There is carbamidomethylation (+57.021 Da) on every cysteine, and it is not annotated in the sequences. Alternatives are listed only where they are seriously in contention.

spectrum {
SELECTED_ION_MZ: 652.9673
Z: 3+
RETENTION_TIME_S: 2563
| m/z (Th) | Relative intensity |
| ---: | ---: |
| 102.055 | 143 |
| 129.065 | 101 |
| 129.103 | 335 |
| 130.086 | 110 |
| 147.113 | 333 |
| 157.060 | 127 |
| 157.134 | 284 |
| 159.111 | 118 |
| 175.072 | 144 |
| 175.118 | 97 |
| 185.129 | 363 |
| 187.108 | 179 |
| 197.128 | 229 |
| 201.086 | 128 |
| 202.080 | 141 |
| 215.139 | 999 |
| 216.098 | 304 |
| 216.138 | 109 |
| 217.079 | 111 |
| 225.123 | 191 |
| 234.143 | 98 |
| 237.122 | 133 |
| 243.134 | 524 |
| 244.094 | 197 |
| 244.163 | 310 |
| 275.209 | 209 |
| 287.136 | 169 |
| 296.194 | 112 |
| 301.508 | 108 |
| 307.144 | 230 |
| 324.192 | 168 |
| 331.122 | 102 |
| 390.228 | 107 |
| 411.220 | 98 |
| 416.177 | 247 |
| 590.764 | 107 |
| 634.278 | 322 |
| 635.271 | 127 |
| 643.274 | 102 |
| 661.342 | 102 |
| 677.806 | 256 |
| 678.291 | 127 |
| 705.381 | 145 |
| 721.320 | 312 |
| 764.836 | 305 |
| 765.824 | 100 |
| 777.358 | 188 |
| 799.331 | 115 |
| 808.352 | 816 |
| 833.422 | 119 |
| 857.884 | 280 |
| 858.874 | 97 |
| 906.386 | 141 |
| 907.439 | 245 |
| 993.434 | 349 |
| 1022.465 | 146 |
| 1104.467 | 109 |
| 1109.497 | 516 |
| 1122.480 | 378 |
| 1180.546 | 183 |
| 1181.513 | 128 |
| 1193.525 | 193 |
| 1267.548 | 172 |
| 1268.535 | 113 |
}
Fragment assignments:
y1	147.113
y2	275.209
y6	705.381
y8	907.439
y9	1022.465
y10	1109.497
y13 2+	677.806
y14 2+	721.320
y15 2+	764.836
y16 2+	808.352
y17 2+	857.884
b2	243.134
b8	777.358
y1-H2O	129.103
y1-NH3	130.086
y3-NH3 2+	187.108
b2-H2O	225.123
b3-H2O	324.192
b4-H2O	411.220
a1	102.055
a2	215.139
internal SS-H2O	157.060
internal SS	175.072
Candidate peptides:
- ELVSSSSSASDSDSEVDKK | 0.99
Modifications: none
Molecular formula: C77H129N21O38
Precursor error: -0.3 ppm
Share of listed intensity explained: 50%
Cleavages seen: 12 of 18
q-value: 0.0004
Protein's organism: Gallus gallus
Residues the ladder does not order: E1-L2, S12-D13, S14-D17

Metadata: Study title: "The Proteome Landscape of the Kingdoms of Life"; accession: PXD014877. The digesting enzyme was trypsin. Fragment spectra were generated by HCD and measured on Q Exactive.